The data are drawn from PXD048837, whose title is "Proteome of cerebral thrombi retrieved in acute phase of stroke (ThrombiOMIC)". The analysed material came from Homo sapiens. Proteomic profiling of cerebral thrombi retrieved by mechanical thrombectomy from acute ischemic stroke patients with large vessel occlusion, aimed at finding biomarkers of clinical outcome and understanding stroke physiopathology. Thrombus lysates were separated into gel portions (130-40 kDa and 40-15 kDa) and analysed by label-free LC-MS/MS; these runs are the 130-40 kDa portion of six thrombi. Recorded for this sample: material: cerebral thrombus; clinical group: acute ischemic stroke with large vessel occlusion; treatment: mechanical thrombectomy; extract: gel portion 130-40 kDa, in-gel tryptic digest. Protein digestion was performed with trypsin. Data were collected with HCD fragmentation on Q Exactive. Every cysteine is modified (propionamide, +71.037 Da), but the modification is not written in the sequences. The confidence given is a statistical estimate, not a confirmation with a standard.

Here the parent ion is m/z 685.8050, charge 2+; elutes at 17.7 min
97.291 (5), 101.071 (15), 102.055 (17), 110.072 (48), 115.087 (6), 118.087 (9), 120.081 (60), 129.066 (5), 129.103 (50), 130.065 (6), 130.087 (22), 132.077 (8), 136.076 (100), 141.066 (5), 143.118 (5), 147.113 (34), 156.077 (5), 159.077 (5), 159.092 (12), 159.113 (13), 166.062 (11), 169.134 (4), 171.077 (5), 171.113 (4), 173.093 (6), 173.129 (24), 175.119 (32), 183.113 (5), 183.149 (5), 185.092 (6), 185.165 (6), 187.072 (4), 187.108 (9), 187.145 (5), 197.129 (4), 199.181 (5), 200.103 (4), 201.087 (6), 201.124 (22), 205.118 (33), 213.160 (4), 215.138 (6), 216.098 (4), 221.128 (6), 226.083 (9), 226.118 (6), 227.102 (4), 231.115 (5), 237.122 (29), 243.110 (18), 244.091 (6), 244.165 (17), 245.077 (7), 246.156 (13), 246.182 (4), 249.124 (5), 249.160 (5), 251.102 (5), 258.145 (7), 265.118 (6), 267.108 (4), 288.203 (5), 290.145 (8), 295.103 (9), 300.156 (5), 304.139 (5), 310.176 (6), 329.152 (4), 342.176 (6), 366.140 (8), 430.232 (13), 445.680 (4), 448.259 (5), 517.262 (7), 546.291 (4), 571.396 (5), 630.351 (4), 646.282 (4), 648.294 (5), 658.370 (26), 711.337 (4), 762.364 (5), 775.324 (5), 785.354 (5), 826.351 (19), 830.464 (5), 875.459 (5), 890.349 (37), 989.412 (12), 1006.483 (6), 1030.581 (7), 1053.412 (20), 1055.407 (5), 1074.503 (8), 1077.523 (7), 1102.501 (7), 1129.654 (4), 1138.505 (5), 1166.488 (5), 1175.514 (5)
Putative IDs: {"RM(ox)PCAEDYLSV": "likely"}
Observed mass: 1369.595 Da
Labelled peaks: 118.087 y1 +V, 205.118 y2 +S, 646.282 b5, 775.324 b6 +E, 890.349 b7 +D, 445.680 b7(2+), 1053.412 b8 +Y, 1166.488 b9 +L, 187.108 y2-H2O, 826.351 b7-CH4SO, 989.412 b8-CH4SO, 1102.501 b9-CH4SO, 1138.505 a9, 102.055 immonium E, 136.076 immonium Y